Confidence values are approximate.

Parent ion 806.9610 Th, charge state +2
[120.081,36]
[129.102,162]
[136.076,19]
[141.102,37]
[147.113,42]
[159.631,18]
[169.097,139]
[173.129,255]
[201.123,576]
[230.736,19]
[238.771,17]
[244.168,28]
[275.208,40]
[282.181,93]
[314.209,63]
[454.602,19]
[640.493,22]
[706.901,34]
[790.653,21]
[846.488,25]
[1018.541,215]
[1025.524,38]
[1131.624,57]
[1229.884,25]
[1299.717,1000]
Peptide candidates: {"SILPALGDLSELEKK": 0.99}
Elemental formula: C72H125N17O24; Calculated mass: 1611.9083 Da; Explained intensity: 91%; Backbone bonds with an ion: 7 of 14; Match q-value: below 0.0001; Organism: Nitrososphaera viennensis; Residues whose order the peaks leave open: S1-I2, P4-A5, G7-D8, L9-E13
Explained peaks:
mz,ion
129.102,y1-H2O+
141.102,internal PA-CO
147.113,y1+
169.097,internal PA
173.129,a2+
201.123,b2+
275.208,y2+
282.181,internal LPA
314.209,b3+
706.901,y13++
846.488,y7+
1018.541,y9+
1131.624,y10+
1299.717,y12+

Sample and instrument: Sample source (organism): Nitrososphaera viennensis EN76. Conditions of this sample: strain: EN76; material: cells; treatment: copper limitation (TETA chelator); time: 13 days; extract: TRIzol protein extract. The peptides come from proteins digested with trypsin. The instrument was Q Exactive Plus. Note that fragments of known charge are reported as if singly charged.